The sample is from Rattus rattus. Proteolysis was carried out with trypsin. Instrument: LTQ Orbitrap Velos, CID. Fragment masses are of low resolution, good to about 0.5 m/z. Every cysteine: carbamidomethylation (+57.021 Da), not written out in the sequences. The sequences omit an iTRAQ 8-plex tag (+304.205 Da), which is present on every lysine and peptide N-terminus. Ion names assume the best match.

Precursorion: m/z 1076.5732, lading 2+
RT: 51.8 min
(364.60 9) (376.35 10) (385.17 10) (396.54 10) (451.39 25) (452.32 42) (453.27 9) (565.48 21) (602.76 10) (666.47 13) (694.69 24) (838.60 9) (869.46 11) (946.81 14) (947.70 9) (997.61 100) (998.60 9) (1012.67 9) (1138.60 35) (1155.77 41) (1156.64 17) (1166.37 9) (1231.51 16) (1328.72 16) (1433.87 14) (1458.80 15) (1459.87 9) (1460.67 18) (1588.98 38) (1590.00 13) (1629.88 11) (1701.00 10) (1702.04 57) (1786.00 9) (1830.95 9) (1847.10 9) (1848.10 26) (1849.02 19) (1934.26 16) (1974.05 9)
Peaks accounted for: 451.39 y_1 +K; 1155.77 y_7; 1458.80 y_10 +STD; 1701.00 y_12 +LE; 452.32 b_1 +F; 565.48 b_2 +L; 694.69 b_3 +E; 997.61 b_6 +STD; 1231.51 b_8 +SF; 1588.98 b_11 +NNE; 1702.04 b_12 +L; 1328.72 b_9-NH3; 666.47 a_3; 453.27 b_1 13C; 998.60 b_6 13C; 1156.64 y_7 13C; 1590.00 b_11 13C
Sequence: FLESTDSFNNELK - firm
Mass error: +0.4 ppm
Intensity explained: 62%
Bonds covered: 7 of 12
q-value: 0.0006
Protein match: SWI/SNF-related matrix-associated actin-dependent regulator of chromatin subfamily E member 1 (Smarce1, Q56A18)
Residues: 224-236
Neutral mass: 2151.132 Da